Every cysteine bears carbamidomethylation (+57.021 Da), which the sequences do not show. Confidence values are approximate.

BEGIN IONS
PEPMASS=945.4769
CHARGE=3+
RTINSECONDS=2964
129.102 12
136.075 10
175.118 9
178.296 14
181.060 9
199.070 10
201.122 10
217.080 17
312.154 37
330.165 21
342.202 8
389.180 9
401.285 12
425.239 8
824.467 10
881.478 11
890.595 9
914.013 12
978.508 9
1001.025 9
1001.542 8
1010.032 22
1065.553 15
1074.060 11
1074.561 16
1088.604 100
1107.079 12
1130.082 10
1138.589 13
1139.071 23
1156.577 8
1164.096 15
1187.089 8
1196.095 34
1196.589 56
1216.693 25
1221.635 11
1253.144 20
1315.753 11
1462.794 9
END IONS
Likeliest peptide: ESLLDEQEGADALM(+15.99)VKPAGAYLDIIR at M+1
Confidence: toss-up
Could also be: ESLLDEQ(+0.98)EGADALM(+15.99)VKPAGAYLDIIR, long shot
Either deamidation, or the instrument picked a heavier isotope.
Observed mass: 2833.409 Da (M+1 peak)
Annotated peaks (first sequence): {"175.118": "y1", "401.285": "y3", "1088.604": "y10", "1216.693": "y11", "1315.753": "y12", "1462.794": "y13", "881.478": "y16(2+)", "1010.032": "y19(2+)", "1074.060": "y20(2+)", "1138.589": "y21(2+)", "1196.095": "y22(2+)", "217.080": "b2", "330.165": "b3", "1001.025": "y19-H2O(2+)", "1065.553": "y20-NH3(2+)", "1130.082": "y21-NH3(2+)", "1164.096": "y22-CH4SO(2+)", "1187.089": "y22-H2O(2+)", "199.070": "b2-H2O", "312.154": "b3-H2O", "425.239": "b4-H2O", "201.122": "SL internal", "342.202": "LLD internal", "136.075": "Y immonium", "1074.561": "y20(2+) M+1", "1196.589": "y22(2+) M+1"}

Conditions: The sample was digested using trypsin. The fragmentation method was HCD, and the measurements were made on LTQ Orbitrap Elite.